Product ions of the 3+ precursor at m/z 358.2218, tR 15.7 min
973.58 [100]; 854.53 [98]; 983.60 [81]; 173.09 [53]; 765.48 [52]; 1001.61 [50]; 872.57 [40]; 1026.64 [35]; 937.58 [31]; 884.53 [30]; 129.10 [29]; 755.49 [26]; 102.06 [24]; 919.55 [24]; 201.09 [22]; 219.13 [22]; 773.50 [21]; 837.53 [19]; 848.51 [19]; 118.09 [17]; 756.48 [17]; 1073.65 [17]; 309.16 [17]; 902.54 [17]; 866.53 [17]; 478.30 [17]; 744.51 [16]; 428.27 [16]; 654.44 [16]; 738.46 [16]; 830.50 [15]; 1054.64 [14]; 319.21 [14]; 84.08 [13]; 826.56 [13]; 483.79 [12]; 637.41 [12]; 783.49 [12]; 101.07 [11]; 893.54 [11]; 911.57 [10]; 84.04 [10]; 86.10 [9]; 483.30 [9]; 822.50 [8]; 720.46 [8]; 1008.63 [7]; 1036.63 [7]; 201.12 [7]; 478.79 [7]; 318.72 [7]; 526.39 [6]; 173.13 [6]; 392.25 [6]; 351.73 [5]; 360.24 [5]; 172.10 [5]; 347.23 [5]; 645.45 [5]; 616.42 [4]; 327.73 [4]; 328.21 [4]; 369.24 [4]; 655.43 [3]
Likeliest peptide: AEQKRLKTV [high]
Elemental formula: C46H85N15O14 | Theoretical neutral mass: 1071.6400 Da | Error: +3.3 ppm | Share of listed intensity explained: 45% | Cleavages seen: 7 of 8 | Precursor neutral mass: 1071.644 Da
Fragment assignments: imm. E-H2O 84.04, imm. K-NH3 84.08, imm. L/I 86.10, imm. Q 101.07, imm. E 102.06, y1 118.09, a2 173.09, b2 201.09, y2-H2O 201.12, y2 219.13, y3 347.23, y7-NH3 2+ 428.27, b8 2+ 478.30, int(KRLK) 526.39, y5 616.42, y6 744.51, b7 854.53, y7 872.57, b8-H2O 937.58, y8-H2O 983.60, y8 1001.61

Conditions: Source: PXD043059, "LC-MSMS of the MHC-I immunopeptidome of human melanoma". The sample comes from Homo sapiens. Conditions of this sample: extract: MHC class I immunoprecipitated peptides. No digest: the peptides were measured without adding a protease. Analysis was carried out on orbitrap.